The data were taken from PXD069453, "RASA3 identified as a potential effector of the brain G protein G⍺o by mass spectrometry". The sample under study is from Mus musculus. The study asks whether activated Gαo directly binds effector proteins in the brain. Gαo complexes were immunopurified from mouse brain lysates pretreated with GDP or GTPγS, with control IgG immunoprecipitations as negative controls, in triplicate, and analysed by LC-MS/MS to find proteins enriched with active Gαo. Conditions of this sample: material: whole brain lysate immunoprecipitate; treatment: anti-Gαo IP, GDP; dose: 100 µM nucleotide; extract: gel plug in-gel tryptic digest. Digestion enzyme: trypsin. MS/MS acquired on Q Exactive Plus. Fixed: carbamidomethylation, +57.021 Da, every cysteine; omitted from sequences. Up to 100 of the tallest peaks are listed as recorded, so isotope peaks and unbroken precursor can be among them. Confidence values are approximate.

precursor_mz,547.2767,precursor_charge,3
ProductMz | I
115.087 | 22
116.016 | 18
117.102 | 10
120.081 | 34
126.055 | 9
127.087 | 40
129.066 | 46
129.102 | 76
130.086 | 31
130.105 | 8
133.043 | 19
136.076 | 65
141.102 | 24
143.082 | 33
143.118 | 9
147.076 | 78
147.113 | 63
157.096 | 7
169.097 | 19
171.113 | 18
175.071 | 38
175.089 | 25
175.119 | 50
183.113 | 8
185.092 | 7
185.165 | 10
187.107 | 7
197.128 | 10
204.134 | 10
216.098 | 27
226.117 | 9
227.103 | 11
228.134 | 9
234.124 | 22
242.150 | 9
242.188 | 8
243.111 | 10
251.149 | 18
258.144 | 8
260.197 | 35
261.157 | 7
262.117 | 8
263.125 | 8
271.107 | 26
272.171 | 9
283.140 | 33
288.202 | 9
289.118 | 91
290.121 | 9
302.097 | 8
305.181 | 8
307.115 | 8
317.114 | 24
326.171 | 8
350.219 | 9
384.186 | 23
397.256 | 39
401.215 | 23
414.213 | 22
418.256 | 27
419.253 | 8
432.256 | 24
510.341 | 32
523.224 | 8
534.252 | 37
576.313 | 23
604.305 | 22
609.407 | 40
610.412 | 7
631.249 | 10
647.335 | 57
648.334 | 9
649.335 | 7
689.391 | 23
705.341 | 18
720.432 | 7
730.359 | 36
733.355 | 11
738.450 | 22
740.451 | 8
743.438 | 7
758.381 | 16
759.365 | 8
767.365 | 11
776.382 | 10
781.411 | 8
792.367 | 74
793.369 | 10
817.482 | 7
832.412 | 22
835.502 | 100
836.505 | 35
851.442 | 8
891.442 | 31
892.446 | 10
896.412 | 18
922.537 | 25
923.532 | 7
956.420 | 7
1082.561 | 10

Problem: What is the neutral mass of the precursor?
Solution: With 1.00728 as the proton mass, (m/z − 1.00728) × 3 = 1638.808 Da.

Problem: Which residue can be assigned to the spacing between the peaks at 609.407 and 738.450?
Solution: The peaks are 129.043 apart, matching glutamate (E) with residue mass 129.043.

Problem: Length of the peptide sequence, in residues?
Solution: Length: 15 residues.

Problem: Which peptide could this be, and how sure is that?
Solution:
  SSPANTCSPEVIHLK: 99%

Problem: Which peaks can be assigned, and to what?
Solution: 147.11 is y(1), 260.20 is y(2), 397.26 is y(3), 510.34 is y(4), 609.41 is y(5), 738.45 is y(6), 835.50 is y(7), 418.26 is y(7)^2, 922.54 is y(8), 1082.56 is y(9), 175.07 is b(2), 129.10 is y(1)-H2O, 130.09 is y(1)-NH3, 242.19 is y(2)-H2O, 147.08 is a(2), 283.14 is internal PAN, 326.17 is internal PEV, 350.22 is internal VIH, 384.19 is internal PANT, 576.31 is internal PEVIH, 631.25 is internal PANTCS, 133.04 is immonium C(cam), 130.11 is y(1)-H2O iso1, 610.41 is y(5) iso1, 836.51 is y(7) iso1, 923.53 is y(8) iso1

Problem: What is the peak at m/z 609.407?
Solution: mz=609.407; ion=y(5); description=the last 5 residues (VIHLK), charge 1+

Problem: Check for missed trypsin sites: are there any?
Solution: Missed sites: 0.

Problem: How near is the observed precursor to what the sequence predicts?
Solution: The theoretical m/z is 547.2751, which gives an error of +2.9 ppm.

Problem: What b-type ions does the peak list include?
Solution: b2.